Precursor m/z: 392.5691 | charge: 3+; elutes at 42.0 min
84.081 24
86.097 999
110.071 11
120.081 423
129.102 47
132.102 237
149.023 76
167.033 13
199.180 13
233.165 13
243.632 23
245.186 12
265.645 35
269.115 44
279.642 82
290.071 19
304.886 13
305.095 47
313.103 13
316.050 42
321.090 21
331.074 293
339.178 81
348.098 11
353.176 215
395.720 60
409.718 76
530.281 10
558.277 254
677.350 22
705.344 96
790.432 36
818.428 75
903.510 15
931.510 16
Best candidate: TRYHFLILL [high, 98%]
Formula: C58H90N14O12
Calculated mass: 1174.6863 Da
Intensity explained: 74%
Bonds covered: 5 of 8
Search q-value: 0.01
Protein's organism: Homo sapiens
Observed mass: 1174.685 Da
What each peak is:
* 132.10 = y1
* 245.19 = y2
* 558.28 = b4
* 279.64 = b4++
* 705.34 = b5
* 353.18 = b5++
* 818.43 = b6
* 409.72 = b6++
* 931.51 = b7
* 530.28 = a4
* 677.35 = a5
* 790.43 = a6
* 86.10 = imm. L/I
* 110.07 = imm. H
* 120.08 = imm. F

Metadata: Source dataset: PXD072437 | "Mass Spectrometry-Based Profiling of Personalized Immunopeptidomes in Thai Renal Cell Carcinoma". Sample source (organism): Homo sapiens. Sample conditions: material: kidney tumour tissue; clinical group: renal cell carcinoma; extract: HLA class I immunopeptides (W6/32 immunoprecipitation); fraction: 10. Take into account that no protease digestion was applied to these peptides. Data acquired on Q Exactive HF.